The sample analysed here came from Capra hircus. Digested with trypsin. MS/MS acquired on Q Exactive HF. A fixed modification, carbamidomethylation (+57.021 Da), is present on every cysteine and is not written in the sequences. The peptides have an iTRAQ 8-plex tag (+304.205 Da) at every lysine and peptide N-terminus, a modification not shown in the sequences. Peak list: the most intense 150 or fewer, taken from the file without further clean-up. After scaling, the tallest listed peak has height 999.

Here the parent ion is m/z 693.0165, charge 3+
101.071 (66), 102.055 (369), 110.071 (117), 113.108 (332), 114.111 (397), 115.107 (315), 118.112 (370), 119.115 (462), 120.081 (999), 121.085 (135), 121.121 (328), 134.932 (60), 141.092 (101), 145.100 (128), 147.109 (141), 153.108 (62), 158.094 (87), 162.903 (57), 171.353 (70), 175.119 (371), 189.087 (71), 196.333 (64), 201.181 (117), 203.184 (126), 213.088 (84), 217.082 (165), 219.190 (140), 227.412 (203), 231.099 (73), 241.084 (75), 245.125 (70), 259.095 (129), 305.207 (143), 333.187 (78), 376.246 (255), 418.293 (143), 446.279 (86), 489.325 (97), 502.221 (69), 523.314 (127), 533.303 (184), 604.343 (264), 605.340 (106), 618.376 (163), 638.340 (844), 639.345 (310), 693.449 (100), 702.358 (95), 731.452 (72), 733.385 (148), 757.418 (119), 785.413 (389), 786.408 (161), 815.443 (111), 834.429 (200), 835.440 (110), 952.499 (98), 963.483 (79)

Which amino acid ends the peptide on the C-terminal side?
Arginine, i.e. R.

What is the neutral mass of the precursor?
2076.028 Da, the result of (m/z minus 1.00728) times 3.

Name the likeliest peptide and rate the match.
AFDFLSEETEASLASR (secure, 99%)

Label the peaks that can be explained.
638.340 [b3]; 119.115 [reporter ion]; 114.111 [reporter ion]; 785.413 [b4]; 175.119 [y1]; 118.112 [reporter ion]; 102.055 [Imm-E]; 113.108 [reporter ion]; 121.121 [reporter ion]; 115.107 [reporter ion]; 639.345 [b3 M+1]; 604.343 [y6]; 376.246 [b1]; 834.429 [y8]; 533.303 [y5]; 217.082 [internal SE]; 733.385 [y7]; 259.095 [internal EE]; 523.314 [b2]; 757.418 [a4]; 605.340 [y6 M+1]; 158.094 [y1-NH3]; 446.279 [y4]; 213.088 [internal ET-H2O]; 963.483 [y9]; 333.187 [y3]; 231.099 [internal ET]; 189.087 [internal SE-CO]; 245.125 [y2-NH3]

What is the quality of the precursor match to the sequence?
From the calculated m/z, 693.0179, an error of -2.0 ppm follows.

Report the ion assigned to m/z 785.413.
What appears at m/z 785.413 is b4, namely the first 4 residues (AFDF), charge 1+.

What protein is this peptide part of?
C-Jun-amino-terminal kinase-interacting protein 4 (SPAG9, A0A452FSH2), residues 606 to 621; it is shared, with other genes numbering 6.